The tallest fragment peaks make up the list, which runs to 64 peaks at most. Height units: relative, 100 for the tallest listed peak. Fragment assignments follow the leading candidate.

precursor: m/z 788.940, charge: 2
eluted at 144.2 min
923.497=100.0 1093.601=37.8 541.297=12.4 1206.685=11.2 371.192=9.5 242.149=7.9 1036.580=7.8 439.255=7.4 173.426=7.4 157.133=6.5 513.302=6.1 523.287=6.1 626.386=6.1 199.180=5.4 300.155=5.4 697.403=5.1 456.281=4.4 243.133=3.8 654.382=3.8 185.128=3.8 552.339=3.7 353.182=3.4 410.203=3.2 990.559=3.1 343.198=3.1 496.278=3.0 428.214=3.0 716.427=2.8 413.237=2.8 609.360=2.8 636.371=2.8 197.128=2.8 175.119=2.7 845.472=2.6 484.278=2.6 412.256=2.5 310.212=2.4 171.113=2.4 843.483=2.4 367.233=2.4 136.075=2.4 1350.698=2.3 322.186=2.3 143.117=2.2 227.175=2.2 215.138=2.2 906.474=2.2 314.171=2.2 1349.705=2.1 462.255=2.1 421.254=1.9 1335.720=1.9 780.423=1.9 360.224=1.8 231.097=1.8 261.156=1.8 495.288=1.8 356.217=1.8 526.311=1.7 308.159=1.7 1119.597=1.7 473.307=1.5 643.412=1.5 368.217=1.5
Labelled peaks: 175.119: y1 | 322.186: y2 | 421.254: y3 | 697.403: y5 | 923.497: y7 | 462.255: y7++ | 1036.580: y8 | 1093.601: y9 | 1206.685: y10 | 1335.720: y11 | 242.149: b3 | 371.192: b4 | 484.278: b5 | 541.297: b6 | 654.382: b7 | 906.474: y7-NH3 | 353.182: b4-H2O | 523.287: b6-H2O | 636.371: b7-H2O | 343.198: a4 | 456.281: a5 | 513.302: a6 | 626.386: a7 | 780.423: p-NH3++ | 143.117: internal GL-CO | 171.113: internal GL | 215.138: internal LE-CO | 243.133: internal LE | 300.155: internal GLE | 356.217: internal LEL | 413.237: internal GLEL | 136.075: immonium Y
First choice: AGLELGIPEYLVFR
Confidence: 99%
PTMs: none
Calculated monoisotopic mass: 1575.8661 Da
Backbone bonds with an ion: 9 of 13
Order not shown by the fragments: A1-L3, P8-E9, Y10-L11

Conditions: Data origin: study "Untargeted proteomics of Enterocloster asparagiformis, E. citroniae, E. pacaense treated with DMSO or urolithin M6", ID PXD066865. Conditions of this sample: material: cell lysate; treatment: vehicle (DMSO); time: 4 h. Enzymatic digestion was performed using trypsin. Acquisition was done on Orbitrap Fusion.